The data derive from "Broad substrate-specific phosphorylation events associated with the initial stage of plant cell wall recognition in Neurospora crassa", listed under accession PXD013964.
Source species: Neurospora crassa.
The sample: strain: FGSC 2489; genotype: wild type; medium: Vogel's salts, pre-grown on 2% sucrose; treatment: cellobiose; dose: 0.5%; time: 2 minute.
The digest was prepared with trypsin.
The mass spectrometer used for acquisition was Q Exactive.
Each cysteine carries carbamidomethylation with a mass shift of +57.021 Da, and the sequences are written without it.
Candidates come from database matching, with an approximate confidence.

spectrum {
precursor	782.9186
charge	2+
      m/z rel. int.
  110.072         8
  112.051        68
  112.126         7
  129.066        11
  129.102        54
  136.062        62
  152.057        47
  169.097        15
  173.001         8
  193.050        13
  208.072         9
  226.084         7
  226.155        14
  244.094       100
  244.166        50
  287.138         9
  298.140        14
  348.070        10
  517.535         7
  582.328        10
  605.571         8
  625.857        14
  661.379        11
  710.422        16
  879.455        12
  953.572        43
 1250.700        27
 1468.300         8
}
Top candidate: GADAPAEPVKQEKPK
P(correct): 90%
Mods: none | Chemical formula: C68H113N19O23 | Monoisotopic mass: 1563.8257 Da | Precursor error: -1.9 ppm | Explained intensity: 59% | Bonds covered: 5 of 14 | Protein match: glutamate--tRNA ligase (NCU08894, Q1K698) | Organism: Neurospora crassa | Precursor neutral mass: 1563.823 Da | Residues whose order the peaks leave open: G1-A2, P5-E7, P8-K13, P14-K15
Fragment annotation:
y2: 244.166
y8: 953.572
y11: 1250.700
y11^2: 625.857
y12^2: 661.379
b2: 129.066
b3: 244.094
y1-H2O: 129.102
y2-H2O: 226.155
b3-H2O: 226.084
int. AP: 169.097
int. PAE: 298.140
int. PVKQE: 582.328
int. PVKQEK: 710.422